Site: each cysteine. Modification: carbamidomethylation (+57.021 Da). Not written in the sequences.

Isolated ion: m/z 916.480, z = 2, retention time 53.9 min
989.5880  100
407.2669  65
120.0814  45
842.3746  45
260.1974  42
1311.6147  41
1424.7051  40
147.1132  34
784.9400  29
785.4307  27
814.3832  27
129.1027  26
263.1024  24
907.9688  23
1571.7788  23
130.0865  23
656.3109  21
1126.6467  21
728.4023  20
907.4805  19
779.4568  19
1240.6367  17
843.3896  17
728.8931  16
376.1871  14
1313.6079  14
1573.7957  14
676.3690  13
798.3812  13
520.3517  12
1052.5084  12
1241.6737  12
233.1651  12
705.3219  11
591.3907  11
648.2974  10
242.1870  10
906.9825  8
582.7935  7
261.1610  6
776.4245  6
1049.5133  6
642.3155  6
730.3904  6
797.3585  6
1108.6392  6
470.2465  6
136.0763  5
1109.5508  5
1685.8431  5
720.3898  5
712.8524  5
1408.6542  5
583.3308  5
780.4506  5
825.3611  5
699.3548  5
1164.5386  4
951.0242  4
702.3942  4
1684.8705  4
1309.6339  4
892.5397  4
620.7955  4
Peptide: FDLSQNHPLGMAIFLK isolated at M+1 (confidence 0.90)
Molecular formula: C85H131N21O22S
Backbone bonds with an ion: 12 of 15
Protein match: Fatty acid synthase (FASN, P49327)
Residues: 1772-1787
Taxon: Homo sapiens
Observed mass: 1830.945 Da (M+1 peak)
Matched peaks: 120.0814 Imm-F, 129.1027 y1-H2O, 130.0865 y1-NH3, 147.1132 y1, 233.1651 int IF-CO, 242.1870 y2-H2O, 260.1974 y2, 261.1610 int IF, 263.1024 b2, 376.1871 b3, 407.2669 y3, 470.2465 int PLGMA, 520.3517 y4, 583.3308 int PLGMAI, 591.3907 y5, 620.7955 b11(2+), 656.3109 b12(2+), 676.3690 y12-NH3(2+), 705.3219 b6, 712.8524 b13(2+), 728.4023 y13(2+), 776.4245 y14-NH3(2+), 779.4568 y7, 784.9400 y14(2+), 814.3832 a7, 825.3611 b7-NH3, 842.3746 b7, 892.5397 y8, 906.9825 precursor-H2O(2+), 907.4805 precursor-NH3(2+), 989.5880 y9, 1052.5084 b9, 1109.5508 b10, 1126.6467 y10, 1311.6147 b12, 1424.7051 b13, 1571.7788 b14, 1684.8705 b15

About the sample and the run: Sample source (organism): Homo sapiens. The protease used was trypsin. The peptide ions were fragmented by HCD.